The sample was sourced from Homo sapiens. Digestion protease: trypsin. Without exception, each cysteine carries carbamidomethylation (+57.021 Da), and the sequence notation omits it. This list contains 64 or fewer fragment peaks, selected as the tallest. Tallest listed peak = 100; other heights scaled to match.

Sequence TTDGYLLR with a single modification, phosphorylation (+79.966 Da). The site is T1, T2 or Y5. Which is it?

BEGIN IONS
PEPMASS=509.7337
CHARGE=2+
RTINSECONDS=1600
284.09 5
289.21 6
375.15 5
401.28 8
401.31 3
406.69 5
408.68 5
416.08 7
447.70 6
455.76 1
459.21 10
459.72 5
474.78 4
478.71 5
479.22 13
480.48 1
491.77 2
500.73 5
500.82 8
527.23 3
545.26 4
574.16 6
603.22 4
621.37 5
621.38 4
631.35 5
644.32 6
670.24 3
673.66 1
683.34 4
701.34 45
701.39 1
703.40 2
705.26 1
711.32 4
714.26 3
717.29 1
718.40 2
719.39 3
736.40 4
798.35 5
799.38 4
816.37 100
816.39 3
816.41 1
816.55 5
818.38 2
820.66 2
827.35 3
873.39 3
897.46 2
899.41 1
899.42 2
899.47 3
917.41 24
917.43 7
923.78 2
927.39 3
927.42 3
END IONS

Modification at Y5 explains y4 at 644.32, y5 at 701.34 and y6 at 816.37; modification at T2 does not. The evidence from y5 at 701.34, y6 at 816.37 and y7 at 917.41 fits Y5 and not T1. It sits on Y5: TTDGY(+79.97)LLR.

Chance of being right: 0.99
Ion assignments:
* 375.15 = b4
* 401.28 = y3
* 408.68 = y6++
* 416.08 = int DGY(+79.97)
* 459.21 = y7++
* 500.73 = p-H2O++
* 644.32 = y4
* 701.34 = y5
* 798.35 = y6-H2O
* 816.37 = y6
* 899.41 = y7-H2O
* 917.41 = y7